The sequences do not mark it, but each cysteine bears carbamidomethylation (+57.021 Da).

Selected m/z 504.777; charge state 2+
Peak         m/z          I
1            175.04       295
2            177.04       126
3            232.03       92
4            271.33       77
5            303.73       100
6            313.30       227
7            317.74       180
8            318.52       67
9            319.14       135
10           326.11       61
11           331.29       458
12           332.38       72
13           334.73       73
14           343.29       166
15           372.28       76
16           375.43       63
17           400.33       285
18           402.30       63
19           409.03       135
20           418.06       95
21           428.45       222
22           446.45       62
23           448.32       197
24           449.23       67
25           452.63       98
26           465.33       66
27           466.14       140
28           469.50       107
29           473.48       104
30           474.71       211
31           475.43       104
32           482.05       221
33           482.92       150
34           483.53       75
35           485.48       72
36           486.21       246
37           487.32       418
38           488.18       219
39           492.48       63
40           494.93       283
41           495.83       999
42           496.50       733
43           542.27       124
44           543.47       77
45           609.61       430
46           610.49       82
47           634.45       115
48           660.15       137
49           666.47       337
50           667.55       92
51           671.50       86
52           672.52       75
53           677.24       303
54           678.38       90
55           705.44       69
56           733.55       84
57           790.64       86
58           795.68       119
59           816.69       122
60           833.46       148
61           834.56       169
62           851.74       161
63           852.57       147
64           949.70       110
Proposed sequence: unknown

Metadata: The sample derives from Mus musculus. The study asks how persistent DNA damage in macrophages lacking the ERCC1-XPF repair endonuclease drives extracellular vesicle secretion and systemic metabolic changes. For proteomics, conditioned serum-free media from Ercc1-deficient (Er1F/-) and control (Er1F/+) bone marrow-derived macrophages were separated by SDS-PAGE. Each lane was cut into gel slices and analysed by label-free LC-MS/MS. enzyme=trypsin. The mass spectrometer was LTQ Orbitrap. The fragment scans are low resolution (about ±0.5 m/z).